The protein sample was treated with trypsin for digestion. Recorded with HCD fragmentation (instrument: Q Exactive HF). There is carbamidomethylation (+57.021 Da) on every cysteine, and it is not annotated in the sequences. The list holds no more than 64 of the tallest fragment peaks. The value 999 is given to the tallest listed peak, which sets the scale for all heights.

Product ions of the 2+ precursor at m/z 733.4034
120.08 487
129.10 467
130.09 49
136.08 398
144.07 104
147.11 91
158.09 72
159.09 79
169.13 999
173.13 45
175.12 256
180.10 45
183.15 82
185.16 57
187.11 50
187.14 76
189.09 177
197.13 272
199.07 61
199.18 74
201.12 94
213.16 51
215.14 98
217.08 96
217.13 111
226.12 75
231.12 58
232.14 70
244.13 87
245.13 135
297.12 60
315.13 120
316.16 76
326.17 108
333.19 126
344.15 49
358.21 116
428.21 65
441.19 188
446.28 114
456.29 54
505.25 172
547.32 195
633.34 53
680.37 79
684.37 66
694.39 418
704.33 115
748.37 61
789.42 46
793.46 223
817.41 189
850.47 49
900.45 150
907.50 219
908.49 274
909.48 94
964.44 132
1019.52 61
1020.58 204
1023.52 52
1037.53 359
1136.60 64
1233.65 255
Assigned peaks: 175.12 y_1, 680.37 y_6, 793.46 y_7, 850.47 y_8, 907.50 y_9, 1020.58 y_10, 158.09 y_1-NH3, 245.13 y_2-NH3, 315.13 b_4-H2O, 428.21 b_5-H2O, 120.08 imm(F)
Hits:
- SGSTILGGILFGTSR [fairly high]
Modifications: none | Intensity explained: 20% | Bonds covered: 6 of 14 | Residues the ladder does not order: S1-I5, L10-S14